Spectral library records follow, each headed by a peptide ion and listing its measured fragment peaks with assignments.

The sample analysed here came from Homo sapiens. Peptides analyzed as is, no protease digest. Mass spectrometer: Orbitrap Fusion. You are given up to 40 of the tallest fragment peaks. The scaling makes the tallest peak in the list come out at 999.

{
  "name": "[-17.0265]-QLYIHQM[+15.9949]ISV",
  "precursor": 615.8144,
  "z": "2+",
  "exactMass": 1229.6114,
  "moz": [86.095,110.071,118.086,129.102,136.075,159.113,173.481,205.118,303.145,457.215,572.971,573.062,575.790,601.751,612.157,629.872,629.965,630.267,633.265,638.331,655.361,659.164,673.059,673.513,714.381,730.358,766.389,828.461,849.422,898.534,913.424,926.531,927.530,998.514,1026.506,1095.538,1113.540,1148.206,1229.669,1259.125],
  "ab": [42,90,22,24,45,16,43,108,31,22,20,19,20,24,21,20,29,32,21,27,26,20,21,32,20,16,84,22,21,41,141,24,84,35,277,66,268,30,999,76],
  "ion": ["imm(L/I)","imm(H)","y1","","imm(Y)","","","y2","","b7^2","","","","","","","","","","b5","","","","","","y6","b6","","b7-CH4SO","","b7","","","a8","b8","b9-H2O","b9","","",""]
}
Posterior probability: 99%